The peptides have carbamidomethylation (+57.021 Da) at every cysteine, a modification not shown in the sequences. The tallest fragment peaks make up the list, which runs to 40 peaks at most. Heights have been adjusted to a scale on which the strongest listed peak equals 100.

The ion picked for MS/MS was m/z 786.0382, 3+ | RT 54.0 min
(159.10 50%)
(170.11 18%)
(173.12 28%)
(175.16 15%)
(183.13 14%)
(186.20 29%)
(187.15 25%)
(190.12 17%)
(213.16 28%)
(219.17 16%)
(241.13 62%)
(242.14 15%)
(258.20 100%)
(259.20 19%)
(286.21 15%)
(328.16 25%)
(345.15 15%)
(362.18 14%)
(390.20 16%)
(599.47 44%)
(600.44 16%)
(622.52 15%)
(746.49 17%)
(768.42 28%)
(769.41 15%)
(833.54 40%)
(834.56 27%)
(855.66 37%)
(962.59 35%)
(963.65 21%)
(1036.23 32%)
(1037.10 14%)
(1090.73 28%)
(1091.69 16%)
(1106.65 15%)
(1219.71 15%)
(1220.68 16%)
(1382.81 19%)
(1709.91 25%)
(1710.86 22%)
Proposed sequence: WVSGGCPDDYEKESFPTLLR, high
Modified residues: only the fixed ones | Molecular formula: C105H154N26O34S | Matched intensity: 55% | Protein's organism: Trypanosoma brucei | Order taken from the database: W1-V2, S3-C6, P7-D9, P16-L19
Annotated peaks: 159.10 (Imm-W), 175.16 (y1), 258.20 (a2), 286.21 (b2), 599.47 (y5), 600.44 (y5 iso1), 746.49 (y6), 833.54 (y7), 834.56 (y7 iso1), 855.66 (y14 2+), 962.59 (y8), 963.65 (y8 iso1), 1036.23 (y18 2+), 1090.73 (y9), 1219.71 (y10), 1382.81 (y11), 1709.91 (y14), 1710.86 (y14 iso1)

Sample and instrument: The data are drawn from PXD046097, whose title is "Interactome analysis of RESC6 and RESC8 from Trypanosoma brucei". Taxon: Trypanosoma brucei. Biotin labelling (100 µM, 20 min), mitochondrial isolation, streptavidin bead pulldown, SDS-aided on-bead precipitation and trypsin digestion; nano-LC on a 65 cm CSH C18 column, Orbitrap Fusion Lumos, DDA with HCD and ion trap MS2. Recorded for this sample: strain: procyclic form 29-13; material: mitochondrial extract; extract: streptavidin pulldown of biotinylated proteins; genotype: RESC8-TurboID, RESC14 RNAi. The digesting enzyme was trypsin. Instrument: Orbitrap Fusion Lumos, HCD. Fragments were measured at unit resolution, so match them within 0.5 m/z.